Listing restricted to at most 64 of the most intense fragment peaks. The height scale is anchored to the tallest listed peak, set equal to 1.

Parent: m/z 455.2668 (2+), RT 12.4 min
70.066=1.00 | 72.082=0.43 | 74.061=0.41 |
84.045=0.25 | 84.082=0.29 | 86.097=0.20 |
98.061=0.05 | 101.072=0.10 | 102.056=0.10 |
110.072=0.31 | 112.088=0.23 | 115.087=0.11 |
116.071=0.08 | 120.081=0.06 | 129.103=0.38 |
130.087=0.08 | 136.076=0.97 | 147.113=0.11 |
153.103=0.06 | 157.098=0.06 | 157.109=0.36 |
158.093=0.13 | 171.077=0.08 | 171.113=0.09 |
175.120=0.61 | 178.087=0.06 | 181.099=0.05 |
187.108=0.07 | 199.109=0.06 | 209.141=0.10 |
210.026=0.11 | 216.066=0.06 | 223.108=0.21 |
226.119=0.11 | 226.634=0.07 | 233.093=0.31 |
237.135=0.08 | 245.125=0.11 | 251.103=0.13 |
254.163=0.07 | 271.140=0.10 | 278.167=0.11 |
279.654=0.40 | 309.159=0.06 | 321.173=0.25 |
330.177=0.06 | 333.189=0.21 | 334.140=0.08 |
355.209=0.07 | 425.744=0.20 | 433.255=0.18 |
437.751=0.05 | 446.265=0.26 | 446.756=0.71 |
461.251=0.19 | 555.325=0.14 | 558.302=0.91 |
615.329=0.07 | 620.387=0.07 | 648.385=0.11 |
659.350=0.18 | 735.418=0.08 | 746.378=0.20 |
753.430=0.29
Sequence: RPTPPVSR
Confidence in the match: firm
Modifications: none | Calculated mass: 908.5192 Da | Mass error: -0.2 ppm | Matched intensity: 41% | Backbone bonds with an ion: 6 of 7 | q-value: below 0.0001 | From protein: Arf-GAP domain-containing protein (FUG_LOCUS511606, A0A2H3FIB1) | Species: Gibberella zeae | Measured neutral mass: 908.519 Da
Peak annotations:
70.066=1.00 (immonium P) | 72.082=0.43 (immonium V) | 74.061=0.41 (immonium T) |
84.045=0.25 (none) | 84.082=0.29 (none) | 86.097=0.20 (none) |
98.061=0.05 (none) | 101.072=0.10 (none) | 102.056=0.10 (none) |
110.072=0.31 (none) | 112.088=0.23 (immonium R-NH3) | 115.087=0.11 (none) |
116.071=0.08 (none) | 120.081=0.06 (none) | 129.103=0.38 (none) |
130.087=0.08 (none) | 136.076=0.97 (none) | 147.113=0.11 (none) |
153.103=0.06 (none) | 157.098=0.06 (none) | 157.109=0.36 (y1-H2O) |
158.093=0.13 (y1-NH3) | 171.077=0.08 (none) | 171.113=0.09 (none) |
175.120=0.61 (y1) | 178.087=0.06 (none) | 181.099=0.05 (none) |
187.108=0.07 (none) | 199.109=0.06 (none) | 209.141=0.10 (none) |
210.026=0.11 (none) | 216.066=0.06 (none) | 223.108=0.21 (none) |
226.119=0.11 (none) | 226.634=0.07 (b4++) | 233.093=0.31 (none) |
237.135=0.08 (b2-NH3) | 245.125=0.11 (y2-NH3) | 251.103=0.13 (none) |
254.163=0.07 (b2) | 271.140=0.10 (none) | 278.167=0.11 (y5++) |
279.654=0.40 (none) | 309.159=0.06 (none) | 321.173=0.25 (none) |
330.177=0.06 (none) | 333.189=0.21 (none) | 334.140=0.08 (none) |
355.209=0.07 (b3) | 425.744=0.20 (none) | 433.255=0.18 (none) |
437.751=0.05 (none) | 446.265=0.26 (parent-H2O++) | 446.756=0.71 (parent-NH3++) |
461.251=0.19 (none) | 555.325=0.14 (y5) | 558.302=0.91 (none) |
615.329=0.07 (none) | 620.387=0.07 (a6) | 648.385=0.11 (b6) |
659.350=0.18 (none) | 735.418=0.08 (b7) | 746.378=0.20 (none) |
753.430=0.29 (y7)
Probable second peptide in the scan: YSTPQGTR [z=2] - b2 251.103, y3 333.189, y4 461.251, y5 558.302, y6 659.350, y7 746.378

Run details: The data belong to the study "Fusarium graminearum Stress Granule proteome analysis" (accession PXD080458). The biological material was derived from Fusarium graminearum. Stress granule-enriched fraction separated by SDS-PAGE; bands excised and trypsin digested; EASY-nLC-1000 with PepMap C18, 90 min gradient; Q Exactive, positive mode, data-dependent top-10 HCD. Sample conditions: extract: stress granule-enriched fraction. Digestion was done with trypsin. Note that the instrument was Q Exactive.